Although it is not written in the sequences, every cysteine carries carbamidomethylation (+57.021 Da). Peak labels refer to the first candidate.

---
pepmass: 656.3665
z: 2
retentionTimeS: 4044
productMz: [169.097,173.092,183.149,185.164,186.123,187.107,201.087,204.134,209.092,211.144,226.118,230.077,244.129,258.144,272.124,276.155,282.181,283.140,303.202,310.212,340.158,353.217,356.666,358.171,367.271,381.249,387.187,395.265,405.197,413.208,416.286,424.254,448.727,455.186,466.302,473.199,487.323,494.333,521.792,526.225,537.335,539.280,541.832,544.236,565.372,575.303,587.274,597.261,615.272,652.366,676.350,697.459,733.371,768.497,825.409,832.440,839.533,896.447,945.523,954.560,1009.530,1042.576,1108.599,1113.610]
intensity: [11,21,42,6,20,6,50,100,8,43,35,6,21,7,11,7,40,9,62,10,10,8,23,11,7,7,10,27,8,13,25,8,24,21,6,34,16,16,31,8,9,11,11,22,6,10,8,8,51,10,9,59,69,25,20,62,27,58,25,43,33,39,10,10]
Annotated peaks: [(204.134, "y2+ +GK"), (303.202, "y3+ +V"), (416.286, "y4+ +L"), (487.323, "y5+ +A"), (697.459, "y7+ +PL"), (768.497, "y8+ +A"), (839.533, "y9+ +A"), (954.560, "y10+ +D"), (541.832, "y11++ +K"), (230.077, "b3+ +GGD"), (358.171, "b4+ +K"), (473.199, "b5+ +D"), (544.236, "b6+ +A"), (615.272, "b7+ +A"), (356.666, "b8++ +P"), (825.409, "b9+ +L"), (413.208, "b9++"), (896.447, "b10+ +A"), (448.727, "b10++"), (1009.530, "b11+ +L"), (1108.599, "b12+ +V"), (186.123, "y2-H2O+"), (187.107, "y2-NH3+"), (340.158, "b4-H2O+"), (455.186, "b5-H2O+"), (526.225, "b6-H2O+"), (597.261, "b7-H2O+"), (587.274, "a7+"), (169.097, "int. AP"), (183.149, "int. PL-CO"), (211.144, "int. PL"), (244.129, "int. DK"), (282.181, "int. APL"), (353.217, "int. AAPL"), (395.265, "int. PLAL"), (494.333, "int. PLALV")]
Peptide candidates: {"GGDKDAAPLALVGK": 0.99}
Mods: none; Chemical formula: C57H98N16O19; Precursor mass error: -0.7 ppm; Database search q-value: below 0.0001; Species: Ruegeria pomeroyi
Probably co-isolated: AEAPLVGTGIEEK [z=2] - b2+ 201.087, b3+ 272.124, y2+ 276.155, y3+ 405.197, y5+ 575.303, y6+ 676.350, y7+ 733.371, y8+ 832.440, y9+ 945.523, y10+ 1042.576, y11+ 1113.610

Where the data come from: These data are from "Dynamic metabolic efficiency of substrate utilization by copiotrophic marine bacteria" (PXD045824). Species listed for the study: Alteromonas macleodii and Ruegeria pomeroyi DSS-3. Experimental condition: strain: DSS-3; material: cells; medium: acetate. Digestion enzyme: trypsin. Instrument of acquisition: Orbitrap Fusion.